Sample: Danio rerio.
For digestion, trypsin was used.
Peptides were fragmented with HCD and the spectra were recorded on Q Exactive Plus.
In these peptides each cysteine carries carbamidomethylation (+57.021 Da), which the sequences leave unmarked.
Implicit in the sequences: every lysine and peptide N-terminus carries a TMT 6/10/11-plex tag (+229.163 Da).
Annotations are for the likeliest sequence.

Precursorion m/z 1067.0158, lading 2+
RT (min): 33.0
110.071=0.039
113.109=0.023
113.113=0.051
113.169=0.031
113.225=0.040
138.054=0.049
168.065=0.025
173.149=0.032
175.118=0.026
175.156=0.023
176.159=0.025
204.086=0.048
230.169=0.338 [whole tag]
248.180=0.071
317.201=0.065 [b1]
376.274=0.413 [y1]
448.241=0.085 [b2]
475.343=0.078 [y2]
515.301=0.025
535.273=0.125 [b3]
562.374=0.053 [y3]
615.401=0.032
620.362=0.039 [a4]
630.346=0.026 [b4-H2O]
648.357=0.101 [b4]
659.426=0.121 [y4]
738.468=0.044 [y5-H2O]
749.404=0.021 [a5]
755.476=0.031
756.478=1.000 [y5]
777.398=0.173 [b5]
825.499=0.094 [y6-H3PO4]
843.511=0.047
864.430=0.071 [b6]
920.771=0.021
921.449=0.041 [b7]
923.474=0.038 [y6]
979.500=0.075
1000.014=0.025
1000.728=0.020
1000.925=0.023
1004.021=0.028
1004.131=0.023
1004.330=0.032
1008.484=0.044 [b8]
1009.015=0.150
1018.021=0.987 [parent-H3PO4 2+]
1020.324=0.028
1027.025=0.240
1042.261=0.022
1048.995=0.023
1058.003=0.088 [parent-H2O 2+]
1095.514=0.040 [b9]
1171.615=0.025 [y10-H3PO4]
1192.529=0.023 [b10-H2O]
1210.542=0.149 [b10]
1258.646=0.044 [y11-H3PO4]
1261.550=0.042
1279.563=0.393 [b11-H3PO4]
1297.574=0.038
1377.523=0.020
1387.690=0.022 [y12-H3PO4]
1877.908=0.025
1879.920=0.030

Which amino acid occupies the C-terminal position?
Lysine (K).

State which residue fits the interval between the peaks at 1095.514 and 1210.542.
Subtraction gives 115.028, which matches the residue mass of aspartate (D) (115.027).

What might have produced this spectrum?
SMSIESGSSDS[Phospho]PPSVK
Certainty: very high
Runners-up: n/a

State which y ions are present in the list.
y1, y2, y3, y4, y5 and y6.

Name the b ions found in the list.
b1, b2, b3, b4, b5, b6, b7, b8, b9 and b10.

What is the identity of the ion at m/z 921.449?
The peak at m/z 921.449 belongs to b7, i.e. the first 7 residues (SMSIESG), charge 1+.